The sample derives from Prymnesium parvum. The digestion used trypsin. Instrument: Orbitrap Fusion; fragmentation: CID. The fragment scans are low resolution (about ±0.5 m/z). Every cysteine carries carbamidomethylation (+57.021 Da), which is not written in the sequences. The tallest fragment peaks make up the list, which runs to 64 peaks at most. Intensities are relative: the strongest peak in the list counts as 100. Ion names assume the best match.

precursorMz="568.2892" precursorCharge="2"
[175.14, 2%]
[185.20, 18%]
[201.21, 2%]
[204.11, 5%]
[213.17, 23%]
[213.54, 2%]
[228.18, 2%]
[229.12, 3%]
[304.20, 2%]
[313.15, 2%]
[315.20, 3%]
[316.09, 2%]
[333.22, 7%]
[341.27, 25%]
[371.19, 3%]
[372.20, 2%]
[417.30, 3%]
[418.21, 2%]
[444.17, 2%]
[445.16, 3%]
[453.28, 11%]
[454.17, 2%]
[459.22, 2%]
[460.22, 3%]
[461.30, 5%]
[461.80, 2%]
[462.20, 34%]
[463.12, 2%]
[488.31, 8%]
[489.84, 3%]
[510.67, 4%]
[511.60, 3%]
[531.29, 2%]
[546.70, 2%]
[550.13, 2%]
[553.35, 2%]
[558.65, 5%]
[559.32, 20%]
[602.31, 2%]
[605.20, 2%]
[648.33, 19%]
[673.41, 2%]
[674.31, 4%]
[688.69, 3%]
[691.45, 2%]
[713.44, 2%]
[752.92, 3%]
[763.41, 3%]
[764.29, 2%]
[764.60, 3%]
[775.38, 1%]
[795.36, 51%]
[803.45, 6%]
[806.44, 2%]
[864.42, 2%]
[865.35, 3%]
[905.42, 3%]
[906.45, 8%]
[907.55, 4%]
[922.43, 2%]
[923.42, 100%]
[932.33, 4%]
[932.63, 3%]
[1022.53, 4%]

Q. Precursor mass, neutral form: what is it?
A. 1134.564 Da; that is (m/z − 1.00728) times 2.

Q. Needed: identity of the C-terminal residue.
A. K = lysine.

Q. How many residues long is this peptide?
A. 9 residues in total.

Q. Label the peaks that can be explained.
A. 204.11 is y2, 333.22 is y3, 462.20 is y4, 648.33 is y5, 795.36 is y6, 923.42 is y7, 1022.53 is y8, 213.17 is b2, 341.27 is b3, 488.31 is b4, 674.31 is b5, 803.45 is b6, 932.33 is b7, 315.20 is y3-H2O, 445.16 is y4-NH3, 905.42 is y7-H2O, 906.45 is y7-NH3, 453.28 is y7-H2O^2, 185.20 is a2, 559.32 is p-H2O^2, 463.12 is y4+i, 907.55 is y7-NH3+i

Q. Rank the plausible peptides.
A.
  IVQFWEEGK: high, 99%

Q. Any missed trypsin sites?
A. Zero.